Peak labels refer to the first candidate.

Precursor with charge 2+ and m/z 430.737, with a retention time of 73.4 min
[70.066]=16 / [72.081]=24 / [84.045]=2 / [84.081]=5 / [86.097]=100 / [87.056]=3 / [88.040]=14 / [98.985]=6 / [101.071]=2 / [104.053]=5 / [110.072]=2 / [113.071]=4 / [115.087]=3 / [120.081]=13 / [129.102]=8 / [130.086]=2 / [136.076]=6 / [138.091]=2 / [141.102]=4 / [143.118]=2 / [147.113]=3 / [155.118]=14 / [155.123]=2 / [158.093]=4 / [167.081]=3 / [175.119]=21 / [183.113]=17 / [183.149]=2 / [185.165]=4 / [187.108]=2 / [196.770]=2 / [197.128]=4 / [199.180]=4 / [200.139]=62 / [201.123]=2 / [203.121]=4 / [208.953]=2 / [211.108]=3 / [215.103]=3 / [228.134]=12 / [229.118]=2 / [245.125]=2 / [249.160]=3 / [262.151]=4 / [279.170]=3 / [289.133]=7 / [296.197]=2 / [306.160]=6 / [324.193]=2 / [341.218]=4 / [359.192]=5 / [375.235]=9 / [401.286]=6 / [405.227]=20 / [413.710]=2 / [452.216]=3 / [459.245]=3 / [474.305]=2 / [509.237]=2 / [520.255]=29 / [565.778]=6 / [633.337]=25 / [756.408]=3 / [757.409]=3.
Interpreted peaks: y1 at 175.119; y2 at 306.160; y3 at 405.227; y4 at 520.255; y5 at 633.337; b2 at 228.134; b3 at 341.218; y1-NH3 at 158.093; y2-NH3 at 289.133; b2-NH3 at 211.108; b3-NH3 at 324.193; a1 at 87.056; a2 at 200.139; int DV-CO at 187.108; int ID-CO at 201.123; int DV at 215.103; int ID at 229.118; imm(V) at 72.081; imm(L/I) at 86.097; imm(D) at 88.040; imm(M) at 104.053
First choice: NLIDVMR
Posterior probability: 0.99
Mods: none
Chemical formula: C36H65N11O11S
Monoisotopic mass: 859.4586 Da
Measured neutral mass: 859.459 Da
Order not fixed by the main ion series: N1-L2

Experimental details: The sample was taken from Dicentrarchus labrax. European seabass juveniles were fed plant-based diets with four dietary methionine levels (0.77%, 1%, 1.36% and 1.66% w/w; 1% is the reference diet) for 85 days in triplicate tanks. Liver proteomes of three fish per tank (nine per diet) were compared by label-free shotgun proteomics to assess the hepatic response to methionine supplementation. Recorded for this sample: material: liver; time: 85 days of feeding. The proteins had been digested by trypsin. Spectrometer: Q Exactive.